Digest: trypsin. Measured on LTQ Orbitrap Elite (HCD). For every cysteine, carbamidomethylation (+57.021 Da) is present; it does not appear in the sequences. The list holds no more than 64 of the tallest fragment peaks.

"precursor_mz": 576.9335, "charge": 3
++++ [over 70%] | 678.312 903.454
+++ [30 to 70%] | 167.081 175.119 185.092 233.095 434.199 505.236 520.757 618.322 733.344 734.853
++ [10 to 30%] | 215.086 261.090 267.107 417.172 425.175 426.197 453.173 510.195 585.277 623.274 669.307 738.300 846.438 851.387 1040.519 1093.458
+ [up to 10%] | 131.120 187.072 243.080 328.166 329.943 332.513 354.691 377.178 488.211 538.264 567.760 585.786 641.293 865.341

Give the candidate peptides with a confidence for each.
EMIGEEHGIDLAGSDR
Confidence: 99%
Also possible: nothing close

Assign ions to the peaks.
ion	m/z
y13^2	678.312
y9	903.454
y5	505.236
a2	233.095
y4	434.199
y14^2	734.853
y7	733.344
y10^2	520.757
y6	618.322
y1	175.119
b10-H2O	1093.458
b2	261.090
y13-H2O^2	669.307
internal EH	267.107
y10	1040.519
y8	846.438
y11^2	585.277
y4-NH3	417.172
internal GEEH	453.173
internal GE	187.072
y12-NH3^2	641.293
y3	377.178
y5-NH3	488.211
b8-H2O	865.341
b2-H2O	243.080

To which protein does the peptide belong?
Tubulin beta-1 chain (TUBB1, Q9H4B7), residues 22 to 37.

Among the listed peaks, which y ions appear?
y1, y3, y4, y5, y6, y7, y8, y9, y10, y11, y13 and y14.

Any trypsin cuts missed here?
Count: 0.

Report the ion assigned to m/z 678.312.
You are looking at y13^2 at m/z 678.312, which corresponds to the last 13 residues (GEEHGIDLAGSDR), charge 2+.